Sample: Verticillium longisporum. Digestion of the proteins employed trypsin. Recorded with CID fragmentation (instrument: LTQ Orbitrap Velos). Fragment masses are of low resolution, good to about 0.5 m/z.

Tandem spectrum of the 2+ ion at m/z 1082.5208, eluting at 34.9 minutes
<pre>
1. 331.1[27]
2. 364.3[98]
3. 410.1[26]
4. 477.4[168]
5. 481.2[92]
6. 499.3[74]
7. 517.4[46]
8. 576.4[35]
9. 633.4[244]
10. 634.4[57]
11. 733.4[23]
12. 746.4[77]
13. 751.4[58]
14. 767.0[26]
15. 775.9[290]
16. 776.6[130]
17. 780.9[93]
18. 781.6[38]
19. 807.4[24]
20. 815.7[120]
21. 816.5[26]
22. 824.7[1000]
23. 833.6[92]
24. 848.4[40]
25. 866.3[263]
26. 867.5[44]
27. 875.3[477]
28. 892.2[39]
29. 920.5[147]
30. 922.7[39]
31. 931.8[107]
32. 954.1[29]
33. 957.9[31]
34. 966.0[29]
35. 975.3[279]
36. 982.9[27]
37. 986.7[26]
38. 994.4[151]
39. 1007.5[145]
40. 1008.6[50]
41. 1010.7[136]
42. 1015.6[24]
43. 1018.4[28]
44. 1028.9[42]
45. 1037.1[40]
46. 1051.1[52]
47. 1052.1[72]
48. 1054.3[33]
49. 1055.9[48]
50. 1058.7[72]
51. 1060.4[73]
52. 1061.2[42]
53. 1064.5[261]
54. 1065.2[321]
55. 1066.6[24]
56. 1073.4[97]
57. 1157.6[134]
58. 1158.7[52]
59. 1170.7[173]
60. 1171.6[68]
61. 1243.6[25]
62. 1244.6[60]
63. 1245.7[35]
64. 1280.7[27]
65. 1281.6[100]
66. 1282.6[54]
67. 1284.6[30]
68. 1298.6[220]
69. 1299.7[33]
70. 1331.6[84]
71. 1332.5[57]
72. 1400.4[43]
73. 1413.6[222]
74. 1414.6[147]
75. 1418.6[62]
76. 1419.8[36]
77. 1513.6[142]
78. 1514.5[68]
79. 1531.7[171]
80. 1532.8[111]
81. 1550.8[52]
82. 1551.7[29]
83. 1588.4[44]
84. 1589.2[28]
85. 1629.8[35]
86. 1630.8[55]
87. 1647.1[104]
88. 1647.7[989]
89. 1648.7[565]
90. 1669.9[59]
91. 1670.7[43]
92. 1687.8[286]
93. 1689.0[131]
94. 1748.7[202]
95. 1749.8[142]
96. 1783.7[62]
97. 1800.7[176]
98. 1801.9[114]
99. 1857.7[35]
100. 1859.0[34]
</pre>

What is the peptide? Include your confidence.
- GSASITPHDQYSSSIGVLGC[Carbamidomethyl]K | 0.99

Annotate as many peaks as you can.
364.3 -> y3 | 477.4 -> y4 | 499.3 -> b6-H2O | 517.4 -> b6 | 576.4 -> y5 | 633.4 -> y6 | 634.4 -> y6 iso1 | 733.4 -> b8-H2O | 746.4 -> y7 | 751.4 -> b8 | 775.9 -> y14^2+ | 824.7 -> y15^2+ | 833.6 -> y8 | 848.4 -> b9-H2O | 866.3 -> b9 | 867.5 -> b9 iso1 | 875.3 -> y16^2+ | 920.5 -> y9 | 931.8 -> y17^2+ | 975.3 -> y18^2+ | 994.4 -> b10 | 1007.5 -> y10 | 1008.6 -> y10 iso1 | 1010.7 -> y19^2+ | 1073.4 -> p-H2O^2+ | 1157.6 -> b11 | 1158.7 -> b11 iso1 | 1170.7 -> y11 | 1171.6 -> y11 iso1 | 1244.6 -> b12 | 1245.7 -> b12 iso1 | 1281.6 -> y12-NH3 | 1282.6 -> y12-NH3 iso1 | 1298.6 -> y12 | 1299.7 -> y12 iso1 | 1331.6 -> b13 | 1332.5 -> b13 iso1 | 1413.6 -> y13 | 1414.6 -> y13 iso1 | 1418.6 -> b14 | 1419.8 -> b14 iso1 | 1513.6 -> b15-H2O | 1531.7 -> b15 | 1532.8 -> b15 iso1 | 1550.8 -> y14 | 1551.7 -> y14 iso1 | 1629.8 -> y15-H2O | 1630.8 -> y15-NH3 | 1647.7 -> y15 | 1648.7 -> y15 iso1 | 1687.8 -> b17 | 1748.7 -> y16 | 1749.8 -> y16 iso1 | 1783.7 -> b18-NH3 | 1800.7 -> b18 | 1801.9 -> b18 iso1 | 1857.7 -> b19

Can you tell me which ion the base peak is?
m/z 824.7 is labelled y15^2+, which refers to the last 15 residues (PHDQYSSSIGVLGCK), charge 2+.

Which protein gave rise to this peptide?
Cerato-platanin (HYQ45_002681, A0A8I2ZZM3), residues 29 to 49 (other genes whose proteins hold it: 2).

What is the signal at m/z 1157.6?
The peak at m/z 1157.6 is the ion b11, which here means the first 11 residues (GSASITPHDQY), charge 1+.